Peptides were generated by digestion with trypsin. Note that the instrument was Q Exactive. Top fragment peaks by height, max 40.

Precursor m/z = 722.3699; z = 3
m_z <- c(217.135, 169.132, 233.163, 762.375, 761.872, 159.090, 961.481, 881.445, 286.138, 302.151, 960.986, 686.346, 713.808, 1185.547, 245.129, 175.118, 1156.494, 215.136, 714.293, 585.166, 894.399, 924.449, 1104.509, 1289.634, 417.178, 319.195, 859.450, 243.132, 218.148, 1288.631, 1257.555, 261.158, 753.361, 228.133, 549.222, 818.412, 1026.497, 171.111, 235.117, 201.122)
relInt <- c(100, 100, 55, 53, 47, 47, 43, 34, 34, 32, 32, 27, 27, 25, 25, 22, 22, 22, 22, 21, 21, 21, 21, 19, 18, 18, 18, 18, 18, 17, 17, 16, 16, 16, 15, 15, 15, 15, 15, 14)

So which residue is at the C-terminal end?
Lysine, K.

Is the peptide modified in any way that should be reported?
No, none to report.

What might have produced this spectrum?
{"IMGLDLPHGGHLTHGFYTAK": "99%"}

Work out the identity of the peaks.
217.135 = a2+; 762.375 = y14++ 13C; 761.872 = y14++; 961.481 = y18++ 13C; 286.138 = int(GLD); 302.151 = b3+; 960.986 = y18++; 686.346 = y6+; 245.129 = b2+; 924.449 = y8+; 1289.634 = y12+ 13C; 417.178 = int(MGLD); 319.195 = y3+; 859.450 = b8-H2O+; 218.148 = y2+; 1288.631 = y12+; 753.361 = y14-NH3++; 818.412 = y15++; 1026.497 = y19++; 201.122 = y2-NH3+

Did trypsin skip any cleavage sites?
None were missed.

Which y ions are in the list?
y2, y3, y6, y8, y12, y14, y15, y18 and y19.